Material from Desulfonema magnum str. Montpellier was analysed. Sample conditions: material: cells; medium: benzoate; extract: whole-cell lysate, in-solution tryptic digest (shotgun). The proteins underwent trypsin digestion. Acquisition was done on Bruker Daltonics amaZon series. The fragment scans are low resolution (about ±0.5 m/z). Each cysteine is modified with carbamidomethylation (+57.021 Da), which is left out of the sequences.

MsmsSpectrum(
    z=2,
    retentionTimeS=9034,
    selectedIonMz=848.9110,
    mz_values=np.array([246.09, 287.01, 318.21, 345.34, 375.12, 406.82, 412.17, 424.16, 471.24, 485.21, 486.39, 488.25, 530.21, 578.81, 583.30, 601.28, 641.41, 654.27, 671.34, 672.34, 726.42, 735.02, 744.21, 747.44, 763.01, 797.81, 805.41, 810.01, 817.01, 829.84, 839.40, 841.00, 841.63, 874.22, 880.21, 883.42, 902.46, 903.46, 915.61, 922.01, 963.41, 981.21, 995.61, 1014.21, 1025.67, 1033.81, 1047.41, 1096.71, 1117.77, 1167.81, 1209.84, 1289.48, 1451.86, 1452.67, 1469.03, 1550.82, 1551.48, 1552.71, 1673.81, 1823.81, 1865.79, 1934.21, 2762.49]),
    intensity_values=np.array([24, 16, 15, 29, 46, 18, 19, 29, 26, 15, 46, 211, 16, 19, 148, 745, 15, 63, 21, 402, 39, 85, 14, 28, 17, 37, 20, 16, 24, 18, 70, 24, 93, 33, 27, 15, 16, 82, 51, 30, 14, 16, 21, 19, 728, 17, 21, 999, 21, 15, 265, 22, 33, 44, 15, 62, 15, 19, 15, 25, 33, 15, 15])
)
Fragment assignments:
246.09: y2
345.34: y3
1025.67: y9
1096.71: y10
1209.84: y11
318.21: b3
375.12: b4
488.25: b5
601.28: b6
672.34: b7
1047.41: b10
1451.86: b14
1550.82: b15
747.44: y7-H2O
471.24: b5-NH3
583.30: b6-H2O
654.27: b7-H2O
915.61: b9-NH3
Putative peptide: DMAGLIAPYDAYAVVK 99%
Mods: none | Chemical formula: C78H121N17O23S | Theoretical neutral mass: 1695.8542 Da | Mass error: -27.5 ppm | Share of listed intensity explained: 76% | Cleavages seen: 9 of 15 | Organism: Desulfonema magnum | Precursor neutral mass: 1695.807 Da | Stretches of unproven order: D1-A3, P8-D10, A11-A13